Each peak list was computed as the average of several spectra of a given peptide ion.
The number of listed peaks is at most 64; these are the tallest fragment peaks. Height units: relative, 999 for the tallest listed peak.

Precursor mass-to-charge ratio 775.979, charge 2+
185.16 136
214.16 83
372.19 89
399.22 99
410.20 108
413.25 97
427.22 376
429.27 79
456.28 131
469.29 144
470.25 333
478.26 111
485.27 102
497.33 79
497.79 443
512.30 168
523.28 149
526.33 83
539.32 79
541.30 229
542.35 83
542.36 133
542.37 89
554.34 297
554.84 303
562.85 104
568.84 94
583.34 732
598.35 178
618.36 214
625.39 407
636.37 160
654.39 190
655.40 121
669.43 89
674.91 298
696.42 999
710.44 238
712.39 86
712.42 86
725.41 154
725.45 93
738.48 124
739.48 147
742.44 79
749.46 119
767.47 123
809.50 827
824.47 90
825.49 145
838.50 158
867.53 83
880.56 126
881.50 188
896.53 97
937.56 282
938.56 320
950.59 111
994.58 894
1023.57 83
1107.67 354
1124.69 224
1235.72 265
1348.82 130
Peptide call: VLADALLLQGLQLIA (prob. 99%)
Molecular formula: C72H127N17O20
Calculated monoisotopic mass: 1549.9443 Da
Intensity explained: 46%
Cleavages seen: 10 of 14
Ion assignments:
696.42 b7
994.58 b10
809.50 b8
583.34 b6
427.22 internal QGLQ
1107.67 b11
470.25 b5
938.56 b9 iso1
937.56 b9
1235.72 b12
838.50 y8-NH3
725.41 y7-NH3
185.16 a2
1348.82 b13
399.22 b4
742.44 y7

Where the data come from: Taxonomy: Zea mays. The experiment used CID for fragmentation.